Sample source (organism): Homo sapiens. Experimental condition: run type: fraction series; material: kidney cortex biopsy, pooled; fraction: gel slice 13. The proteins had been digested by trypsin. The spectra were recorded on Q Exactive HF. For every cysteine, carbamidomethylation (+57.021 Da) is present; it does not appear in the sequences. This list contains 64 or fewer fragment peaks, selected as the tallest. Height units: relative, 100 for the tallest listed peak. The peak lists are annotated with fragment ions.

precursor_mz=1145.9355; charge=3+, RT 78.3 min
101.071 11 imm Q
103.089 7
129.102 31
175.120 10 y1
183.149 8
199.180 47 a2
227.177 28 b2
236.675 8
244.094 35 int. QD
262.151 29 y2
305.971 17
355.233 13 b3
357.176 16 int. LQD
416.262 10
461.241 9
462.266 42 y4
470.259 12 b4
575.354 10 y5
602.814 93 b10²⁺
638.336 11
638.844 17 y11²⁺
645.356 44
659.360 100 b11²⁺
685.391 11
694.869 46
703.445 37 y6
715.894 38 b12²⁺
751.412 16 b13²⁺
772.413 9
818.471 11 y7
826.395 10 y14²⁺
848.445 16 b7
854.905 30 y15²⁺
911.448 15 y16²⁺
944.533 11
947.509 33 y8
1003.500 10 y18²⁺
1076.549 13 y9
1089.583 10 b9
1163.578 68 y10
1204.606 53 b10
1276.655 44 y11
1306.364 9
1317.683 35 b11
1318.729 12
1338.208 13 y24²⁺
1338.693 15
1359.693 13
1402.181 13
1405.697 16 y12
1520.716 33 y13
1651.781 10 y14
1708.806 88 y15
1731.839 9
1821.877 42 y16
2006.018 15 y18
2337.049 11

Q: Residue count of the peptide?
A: 30 residues in total.

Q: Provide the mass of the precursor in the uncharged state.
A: Applying (m/z − 1.00728) × 3 yields 3434.785 Da.

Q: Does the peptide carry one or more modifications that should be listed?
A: No reportable modification.

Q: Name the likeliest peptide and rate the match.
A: ILQDYKSLQDIIAILGMDELSEEDKLTVSR
Probability: 0.99
Lower-ranked matches: none found